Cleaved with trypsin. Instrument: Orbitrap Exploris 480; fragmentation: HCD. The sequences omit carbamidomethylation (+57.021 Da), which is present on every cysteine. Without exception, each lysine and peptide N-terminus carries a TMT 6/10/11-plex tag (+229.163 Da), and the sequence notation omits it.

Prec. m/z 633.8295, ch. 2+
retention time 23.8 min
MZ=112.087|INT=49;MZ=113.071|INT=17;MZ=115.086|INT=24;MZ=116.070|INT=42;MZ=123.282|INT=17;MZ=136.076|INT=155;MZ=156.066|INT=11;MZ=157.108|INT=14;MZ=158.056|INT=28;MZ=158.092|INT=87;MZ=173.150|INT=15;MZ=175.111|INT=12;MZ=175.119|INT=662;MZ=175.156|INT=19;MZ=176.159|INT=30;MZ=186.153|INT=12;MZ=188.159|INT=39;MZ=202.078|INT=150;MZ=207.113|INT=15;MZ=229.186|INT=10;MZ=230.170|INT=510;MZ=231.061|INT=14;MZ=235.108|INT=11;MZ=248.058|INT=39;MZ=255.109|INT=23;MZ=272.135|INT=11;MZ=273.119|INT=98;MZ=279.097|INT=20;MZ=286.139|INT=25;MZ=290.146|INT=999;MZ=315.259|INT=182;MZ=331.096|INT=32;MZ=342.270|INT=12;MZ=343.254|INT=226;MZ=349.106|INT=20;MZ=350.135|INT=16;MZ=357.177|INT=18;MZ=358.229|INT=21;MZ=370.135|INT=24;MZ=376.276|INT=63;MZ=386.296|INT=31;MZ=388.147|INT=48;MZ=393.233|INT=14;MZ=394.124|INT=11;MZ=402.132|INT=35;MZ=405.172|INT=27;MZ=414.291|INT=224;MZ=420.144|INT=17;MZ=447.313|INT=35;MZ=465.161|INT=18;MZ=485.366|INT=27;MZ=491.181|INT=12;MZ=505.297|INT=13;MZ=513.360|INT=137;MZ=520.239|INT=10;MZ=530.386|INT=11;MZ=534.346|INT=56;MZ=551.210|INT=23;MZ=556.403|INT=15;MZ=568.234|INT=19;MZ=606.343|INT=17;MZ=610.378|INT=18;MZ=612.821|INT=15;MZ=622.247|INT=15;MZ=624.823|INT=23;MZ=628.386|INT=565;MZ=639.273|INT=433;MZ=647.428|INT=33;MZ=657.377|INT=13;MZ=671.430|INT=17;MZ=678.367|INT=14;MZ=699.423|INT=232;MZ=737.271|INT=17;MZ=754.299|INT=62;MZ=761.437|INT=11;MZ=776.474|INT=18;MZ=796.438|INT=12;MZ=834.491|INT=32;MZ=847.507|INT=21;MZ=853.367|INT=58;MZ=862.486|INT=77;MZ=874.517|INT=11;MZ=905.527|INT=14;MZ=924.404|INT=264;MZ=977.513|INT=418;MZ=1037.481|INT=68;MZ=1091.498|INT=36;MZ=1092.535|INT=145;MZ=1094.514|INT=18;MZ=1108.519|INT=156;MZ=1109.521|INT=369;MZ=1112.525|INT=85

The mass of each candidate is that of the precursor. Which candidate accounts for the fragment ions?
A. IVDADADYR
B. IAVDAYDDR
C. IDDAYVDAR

B, sequence IAVDAYDDR.

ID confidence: 0.99
What each peak is: 290.146 = y2, 175.119 = y1, 628.386 = b4, 230.170 = tag ion, 639.273 = y5, 977.513 = b7, 924.404 = y8, 699.423 = b5, 343.254 = b1, 414.291 = b2, 315.259 = a1, 136.076 = imm. Y, 1092.535 = b8, 513.360 = b3, 273.119 = y2-NH3, 158.092 = y1-NH3, 862.486 = b6, 754.299 = y6, 853.367 = y7, 112.087 = imm. R-NH3, 388.147 = y3-NH3, 834.491 = a6, 386.296 = a2, 405.172 = y3, 485.366 = a3, 286.139 = internal AVD, 624.823 = prec-H2O^2+, 551.210 = y4-NH3, 279.097 = internal YD, 568.234 = y4, 465.161 = internal DAYD, 357.177 = internal AVDA, 610.378 = b4-H2O, 671.430 = a5, 737.271 = y6-NH3, 350.135 = internal DAY, 207.113 = internal AY-CO, 622.247 = y5-NH3, 231.061 = internal DD, 157.108 = y1-H2O, 235.108 = internal AY, 272.135 = y2-H2O, 394.124 = internal YDD